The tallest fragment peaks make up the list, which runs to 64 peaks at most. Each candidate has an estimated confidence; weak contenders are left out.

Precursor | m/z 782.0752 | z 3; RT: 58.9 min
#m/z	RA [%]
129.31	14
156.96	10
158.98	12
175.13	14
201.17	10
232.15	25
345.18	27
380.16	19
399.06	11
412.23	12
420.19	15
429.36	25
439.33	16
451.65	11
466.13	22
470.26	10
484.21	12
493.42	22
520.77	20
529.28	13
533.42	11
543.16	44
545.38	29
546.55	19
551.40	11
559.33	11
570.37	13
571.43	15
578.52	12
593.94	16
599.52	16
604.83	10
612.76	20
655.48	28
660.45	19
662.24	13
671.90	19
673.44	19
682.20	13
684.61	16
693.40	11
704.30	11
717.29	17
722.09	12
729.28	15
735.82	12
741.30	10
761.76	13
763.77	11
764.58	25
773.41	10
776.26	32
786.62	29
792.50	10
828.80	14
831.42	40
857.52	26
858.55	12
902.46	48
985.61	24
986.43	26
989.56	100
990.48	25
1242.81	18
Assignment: KVTASDAIAQVGTISANGDAEIGR (99%)
Bonds covered: 16 of 23 | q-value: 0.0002 | Species: Methylorubrum extorquens | Order taken from the database: K1-A7, A20-E21
Fragment ions: y1 at 175.13, y2 at 232.15, y3 at 345.18, b9++ at 429.36, b10++ at 493.42, b11++ at 543.16, y5 at 545.38, b12++ at 571.43, b7-H2O at 655.48, y6 at 660.45, b7 at 673.44, y7 at 717.29, b15++ at 722.09, parent-H2O+++ at 776.26, b8 at 786.62, y8 at 831.42, b9 at 857.52, b9 isotope at 858.55, y9 at 902.46, b10 at 985.61, y10 at 989.56, y10 isotope at 990.48, b13 at 1242.81

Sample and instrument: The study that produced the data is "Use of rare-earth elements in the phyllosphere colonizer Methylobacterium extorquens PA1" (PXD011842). The biological source of the sample is Methylorubrum extorquens PA1. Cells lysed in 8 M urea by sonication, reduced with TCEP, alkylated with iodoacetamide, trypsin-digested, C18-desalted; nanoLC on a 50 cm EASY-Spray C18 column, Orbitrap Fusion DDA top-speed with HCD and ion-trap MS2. Experimental condition: strain: PA1; material: bacterial cells. Proteolysis was carried out with trypsin. Instrument used: Orbitrap Fusion. Fragmentation used: HCD. MS2 resolution: low (0.5 m/z tolerance).